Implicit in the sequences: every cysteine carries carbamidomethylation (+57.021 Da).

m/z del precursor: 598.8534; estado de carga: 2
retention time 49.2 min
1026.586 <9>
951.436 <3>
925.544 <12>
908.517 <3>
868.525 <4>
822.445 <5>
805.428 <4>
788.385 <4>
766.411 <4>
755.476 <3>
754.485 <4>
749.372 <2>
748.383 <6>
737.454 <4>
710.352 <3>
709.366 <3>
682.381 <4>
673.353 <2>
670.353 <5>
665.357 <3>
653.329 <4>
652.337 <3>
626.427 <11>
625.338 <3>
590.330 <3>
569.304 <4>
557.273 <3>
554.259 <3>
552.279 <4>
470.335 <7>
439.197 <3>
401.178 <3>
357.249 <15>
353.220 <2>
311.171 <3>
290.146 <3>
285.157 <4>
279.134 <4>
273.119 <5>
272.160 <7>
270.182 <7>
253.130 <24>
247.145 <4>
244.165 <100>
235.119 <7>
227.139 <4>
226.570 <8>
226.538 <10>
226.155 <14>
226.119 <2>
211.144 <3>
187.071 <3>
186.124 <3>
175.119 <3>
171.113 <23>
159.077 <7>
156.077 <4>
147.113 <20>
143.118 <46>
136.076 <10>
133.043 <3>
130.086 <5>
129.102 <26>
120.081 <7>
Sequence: GLTGNQGVIIPK
Assignment confidence: 0.99
Mods: none
Theoretical neutral mass: 1195.6925 Da
Explained intensity: 69%
Bond coverage: 9 of 11
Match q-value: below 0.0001
Taxon: Fervidobacterium pennivorans
Precursor neutral mass: 1195.692 Da
Peaks accounted for:
1026.586 <9> <y10>
951.436 <3> <unknown>
925.544 <12> <y9>
908.517 <3> <y9-17>
868.525 <4> <y8>
822.445 <5> <b9-18>
805.428 <4> <unknown>
788.385 <4> <unknown>
766.411 <4> <unknown>
755.476 <3> <unknown>
754.485 <4> <y7>
749.372 <2> <unknown>
748.383 <6> <unknown>
737.454 <4> <y7-17>
710.352 <3> <b8-17>
709.366 <3> <b8-18>
682.381 <4> <unknown>
673.353 <2> <unknown>
670.353 <5> <unknown>
665.357 <3> <unknown>
653.329 <4> <unknown>
652.337 <3> <unknown>
626.427 <11> <y6>
625.338 <3> <unknown>
590.330 <3> <unknown>
569.304 <4> <unknown>
557.273 <3> <unknown>
554.259 <3> <b6-17>
552.279 <4> <unknown>
470.335 <7> <y4>
439.197 <3> <unknown>
401.178 <3> <TGNQ internal>
357.249 <15> <y3>
353.220 <2> <unknown>
311.171 <3> <b4-18>
290.146 <3> <unknown>
285.157 <4> <QGV internal>
279.134 <4> <unknown>
273.119 <5> <TGN internal>
272.160 <7> <b3>
270.182 <7> <GVI internal>
253.130 <24> <unknown>
247.145 <4> <unknown>
244.165 <100> <y2>
235.119 <7> <unknown>
227.139 <4> <y2-17>
226.570 <8> <unknown>
226.538 <10> <unknown>
226.155 <14> <y2-18>
226.119 <2> <unknown>
211.144 <3> <IP internal>
187.071 <3> <unknown>
186.124 <3> <unknown>
175.119 <3> <unknown>
171.113 <23> <b2>
159.077 <7> <TG internal>
156.077 <4> <unknown>
147.113 <20> <y1>
143.118 <46> <a2>
136.076 <10> <unknown>
133.043 <3> <unknown>
130.086 <5> <y1-17>
129.102 <26> <y1-18>
120.081 <7> <unknown>

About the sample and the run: The sample analysed here came from Fervidobacterium pennivorans DSM 9078. Recorded for this sample: strain: DSM 9078; genome: CP003260. The proteins had been digested by trypsin. Mass spectrometer used: Orbitrap Exploris 480.